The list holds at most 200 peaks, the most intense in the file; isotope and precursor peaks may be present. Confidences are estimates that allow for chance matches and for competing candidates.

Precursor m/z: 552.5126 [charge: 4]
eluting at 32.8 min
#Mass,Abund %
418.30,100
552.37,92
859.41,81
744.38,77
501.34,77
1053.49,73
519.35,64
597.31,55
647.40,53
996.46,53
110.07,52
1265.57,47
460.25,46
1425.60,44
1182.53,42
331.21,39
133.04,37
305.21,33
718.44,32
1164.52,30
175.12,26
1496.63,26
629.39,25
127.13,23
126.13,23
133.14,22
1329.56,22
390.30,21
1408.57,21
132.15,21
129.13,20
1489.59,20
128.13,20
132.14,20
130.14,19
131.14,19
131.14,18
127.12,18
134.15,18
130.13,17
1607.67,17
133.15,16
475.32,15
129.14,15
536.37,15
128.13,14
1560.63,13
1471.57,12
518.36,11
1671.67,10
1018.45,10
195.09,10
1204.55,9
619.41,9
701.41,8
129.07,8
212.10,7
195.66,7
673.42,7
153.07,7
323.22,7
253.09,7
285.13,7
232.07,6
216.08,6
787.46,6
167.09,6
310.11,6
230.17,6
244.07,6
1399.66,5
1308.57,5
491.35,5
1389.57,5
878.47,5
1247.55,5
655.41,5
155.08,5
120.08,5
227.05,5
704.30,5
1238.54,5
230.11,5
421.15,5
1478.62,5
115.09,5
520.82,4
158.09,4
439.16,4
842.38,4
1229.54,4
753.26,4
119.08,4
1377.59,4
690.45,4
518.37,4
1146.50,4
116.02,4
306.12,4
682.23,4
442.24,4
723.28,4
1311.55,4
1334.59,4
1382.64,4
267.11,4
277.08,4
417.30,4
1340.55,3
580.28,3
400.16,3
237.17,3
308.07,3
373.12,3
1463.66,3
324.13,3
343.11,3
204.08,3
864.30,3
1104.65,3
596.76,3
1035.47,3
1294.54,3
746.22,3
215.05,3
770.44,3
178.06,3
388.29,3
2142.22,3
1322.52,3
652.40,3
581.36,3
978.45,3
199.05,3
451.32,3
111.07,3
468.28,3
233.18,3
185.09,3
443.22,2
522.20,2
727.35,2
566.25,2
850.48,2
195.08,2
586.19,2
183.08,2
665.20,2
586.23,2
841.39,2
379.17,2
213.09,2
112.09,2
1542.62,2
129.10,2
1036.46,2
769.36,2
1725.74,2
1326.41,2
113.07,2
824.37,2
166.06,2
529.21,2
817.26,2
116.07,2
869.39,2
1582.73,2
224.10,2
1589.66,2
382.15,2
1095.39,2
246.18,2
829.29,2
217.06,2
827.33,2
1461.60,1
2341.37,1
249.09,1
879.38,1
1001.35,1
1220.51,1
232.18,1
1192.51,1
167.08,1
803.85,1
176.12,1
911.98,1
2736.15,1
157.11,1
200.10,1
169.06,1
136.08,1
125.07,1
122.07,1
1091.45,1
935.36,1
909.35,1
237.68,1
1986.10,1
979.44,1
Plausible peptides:
* [TMTpro]-LTQAC[Carbamidomethyl]M[Oxidation]EGHDFHEGVR - 99%
Modifications: a TMTpro tag on the N-terminus, carbamidomethylation on C5 and oxidation on M6 | Elemental formula: C86[13C]7H144N26[15N]2O30S2 | Explained intensity: 77% | Bonds covered: 14 of 15 | Protein: 3-hydroxyisobutyryl-CoA hydrolase, mitochondrial (Hibch, Q5XIE6) | Organism: Rattus norvegicus | Measured neutral mass: 2206.021 Da
Interpreted peaks: 110.07 imm H, 111.07 imm H M+1, 112.09 imm R-NH3, 120.08 imm F, 126.13 reporter, 127.12 reporter, 127.13 reporter, 128.13 reporter, 128.13 reporter, 129.13 reporter, 129.14 reporter, 130.13 reporter, 130.14 reporter, 131.14 reporter, 131.14 reporter, 132.14 reporter, 132.15 reporter, 133.04 imm C(cam), 133.14 reporter, 133.15 reporter, 134.15 reporter, 157.11 y1-H2O+, 158.09 y1-NH3+, 167.09 int(GH-CO), 175.12 y1+, 176.12 y1+ M+1, 195.09 int(GH), 200.10 int(QA), 204.08 int(AC[Carbamidomethyl]-CO), 212.10 int(TQ-H2O), 230.11 int(TQ), 232.07 int(AC[Carbamidomethyl]), 249.09 int(M[Oxidation]E-CO), 253.09 int(HD), 267.11 int(HE), 277.08 int(M[Oxidation]E), 285.13 int(FH), 305.21 tag ion, 306.12 int(EGH-H2O), 308.07 int(C[Carbamidomethyl]M[Oxidation]), 310.11 int(GHD), 324.13 int(EGH), 331.21 y3+, 390.30 a1+, 400.16 int(HDF), 418.30 b1+, 439.16 int(EGHD), 442.24 y4-H2O+, 443.22 y4-NH3+, 460.25 y4+, 491.35 a2+, 501.34 b2-H2O+, 519.35 b2+, 529.21 int(DFHE), 580.28 y5-NH3+, 597.31 y5+, 619.41 a3+, 629.39 b3-H2O+, 647.40 b3+, 690.45 a4+, 701.41 b4-NH3+, 718.44 b4+, 727.35 y6-NH3+, 744.38 y6+, 841.39 y7-H2O+, 842.38 y7-NH3+, 850.48 a5+, 859.41 y7+, 878.47 b5+, 978.45 y8-H2O+, 996.46 y8+, 1035.47 y9-H2O+, 1036.46 y9-NH3+, 1053.49 y9+, 1164.52 y10-H2O+, 1182.53 y10+, 1265.57 y11-CH4SO+, 1311.55 y11-H2O+, 1329.56 y11+, 1399.66 b10-CH4SO+, 1425.60 y12-CH4SO+, 1463.66 b10+, 1471.57 y12-H2O+, 1489.59 y12+, 1496.63 y13-CH4SO+, 1542.62 y13-H2O+, 1560.63 y13+, 1671.67 y14-NH3+, 1725.74 y15-CH4SO+

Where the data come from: The sample was sourced from Rattus norvegicus. The sample: material: hippocampus; time: young adult (8 weeks old at start); tmt mix: ethanol gavage and water gavage rats; fraction: 16. Enzyme used for proteolysis: trypsin. Mass spectrometer: Q Exactive HF.